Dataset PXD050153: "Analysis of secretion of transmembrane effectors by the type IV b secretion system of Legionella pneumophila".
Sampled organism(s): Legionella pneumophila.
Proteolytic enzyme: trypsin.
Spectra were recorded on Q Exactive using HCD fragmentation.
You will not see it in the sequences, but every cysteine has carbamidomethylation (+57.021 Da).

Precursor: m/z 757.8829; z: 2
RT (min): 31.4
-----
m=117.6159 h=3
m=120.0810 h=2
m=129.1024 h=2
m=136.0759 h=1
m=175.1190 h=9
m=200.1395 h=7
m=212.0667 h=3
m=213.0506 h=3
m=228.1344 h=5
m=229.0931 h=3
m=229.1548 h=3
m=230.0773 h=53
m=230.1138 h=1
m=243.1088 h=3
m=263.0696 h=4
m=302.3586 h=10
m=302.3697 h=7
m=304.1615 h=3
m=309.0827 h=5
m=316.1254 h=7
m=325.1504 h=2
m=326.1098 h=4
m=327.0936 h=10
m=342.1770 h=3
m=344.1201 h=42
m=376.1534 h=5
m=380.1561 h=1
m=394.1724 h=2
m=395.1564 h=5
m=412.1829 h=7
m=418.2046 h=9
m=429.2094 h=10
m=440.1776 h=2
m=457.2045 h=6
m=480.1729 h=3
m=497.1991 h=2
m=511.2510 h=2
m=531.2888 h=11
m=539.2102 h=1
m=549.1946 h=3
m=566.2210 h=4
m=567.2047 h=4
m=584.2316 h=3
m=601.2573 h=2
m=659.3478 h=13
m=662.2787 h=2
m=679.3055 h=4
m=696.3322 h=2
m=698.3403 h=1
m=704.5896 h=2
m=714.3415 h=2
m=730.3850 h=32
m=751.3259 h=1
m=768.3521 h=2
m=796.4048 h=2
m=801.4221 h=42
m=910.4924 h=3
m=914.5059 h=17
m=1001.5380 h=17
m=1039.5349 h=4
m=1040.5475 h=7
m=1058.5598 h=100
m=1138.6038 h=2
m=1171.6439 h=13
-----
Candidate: DNNIGSLAAQINER
Certainty: secure, 99%
Mass error: +1.8 ppm; Share of listed intensity explained: 82%; Backbone bonds with an ion: 12 of 13; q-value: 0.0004; Residues the ladder does not order: D1-N2
Labelled peaks:
1058.5598 y10
230.0773 b2
801.4221 y7
344.1201 b3
730.3850 y6
914.5059 y8
1001.5380 y9
659.3478 y5
1171.6439 y11
531.2888 y4
327.0936 b3-NH3
429.2094 a4
175.1190 y1
418.2046 y3
1040.5475 y10-H2O
200.1395 internal NI-CO
316.1254 a3
457.2045 b4
228.1344 internal NI
326.1098 b3-H2O
229.0931 internal NN
212.0667 b2-H2O
304.1615 y2
213.0506 b2-NH3
342.1770 internal NNI
584.2316 b6-NH3
696.3322 b7-H2O
768.3521 b8-NH3
601.2573 b6
497.1991 b5-NH3
440.1776 b4-NH3
714.3415 b7